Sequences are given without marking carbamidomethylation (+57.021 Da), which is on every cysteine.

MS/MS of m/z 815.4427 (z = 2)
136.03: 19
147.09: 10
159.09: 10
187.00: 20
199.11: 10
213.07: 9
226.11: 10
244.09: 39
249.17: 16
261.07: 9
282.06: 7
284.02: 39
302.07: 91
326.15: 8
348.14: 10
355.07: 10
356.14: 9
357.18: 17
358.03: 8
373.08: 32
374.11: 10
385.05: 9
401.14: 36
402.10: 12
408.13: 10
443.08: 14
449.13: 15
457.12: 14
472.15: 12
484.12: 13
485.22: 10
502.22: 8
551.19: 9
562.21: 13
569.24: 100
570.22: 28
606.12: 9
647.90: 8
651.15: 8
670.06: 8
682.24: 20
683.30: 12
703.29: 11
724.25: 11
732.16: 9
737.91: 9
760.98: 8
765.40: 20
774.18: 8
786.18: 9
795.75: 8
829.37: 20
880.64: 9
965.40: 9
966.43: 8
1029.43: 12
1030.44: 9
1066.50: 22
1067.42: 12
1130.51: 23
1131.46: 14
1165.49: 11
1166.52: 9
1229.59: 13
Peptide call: VSDVVTSLM(ox)IPDLPK (firm)
PTMs: oxidation on M9
Molecular formula: C72H124N16O24S
Calculated mass: 1628.8695 Da
Error: +0.8 ppm
Bond coverage: 12 of 14
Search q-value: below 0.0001
From protein: OpcA protein (Tery_0685, Q118F2)
Residues: 188-202
Order not shown by the fragments: V1-S2, S7-L8
Fragment annotation:
136.03: 19 ?
147.09: 10 y1
159.09: 10 a2
187.00: 20 b2
199.11: 10 ?
213.07: 9 ?
226.11: 10 y2-H2O
244.09: 39 y2
249.17: 16 ?
261.07: 9 ?
282.06: 7 ?
284.02: 39 b3-H2O
302.07: 91 b3
326.15: 8 ?
348.14: 10 ?
355.07: 10 ?
356.14: 9 ?
357.18: 17 y3
358.03: 8 ?
373.08: 32 a4
374.11: 10 ?
385.05: 9 ?
401.14: 36 b4
402.10: 12 b4 iso1
408.13: 10 ?
443.08: 14 ?
449.13: 15 ?
457.12: 14 ?
472.15: 12 y4
484.12: 13 ?
485.22: 10 ?
502.22: 8 ?
551.19: 9 y5-H2O
562.21: 13 ?
569.24: 100 y5
570.22: 28 y5 iso1
606.12: 9 ?
647.90: 8 ?
651.15: 8 ?
670.06: 8 ?
682.24: 20 y6
683.30: 12 y6 iso1
703.29: 11 ?
724.25: 11 ?
732.16: 9 ?
737.91: 9 ?
760.98: 8 ?
765.40: 20 ?
774.18: 8 ?
786.18: 9 ?
795.75: 8 ?
829.37: 20 y7
880.64: 9 ?
965.40: 9 ?
966.43: 8 ?
1029.43: 12 y9
1030.44: 9 y9 iso1
1066.50: 22 ?
1067.42: 12 ?
1130.51: 23 y10
1131.46: 14 y10 iso1
1165.49: 11 ?
1166.52: 9 ?
1229.59: 13 y11

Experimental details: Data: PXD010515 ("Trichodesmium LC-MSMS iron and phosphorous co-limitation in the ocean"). The sample was sourced from Trichodesmium erythraeum IMS101. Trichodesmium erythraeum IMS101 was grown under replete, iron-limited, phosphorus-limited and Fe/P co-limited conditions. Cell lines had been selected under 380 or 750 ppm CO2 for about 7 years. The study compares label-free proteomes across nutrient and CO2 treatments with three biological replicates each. Recorded for this sample: strain: IMS101. The protease here was trypsin. Instrument = Orbitrap Fusion. Expect fragment mass errors of up to 0.5 m/z.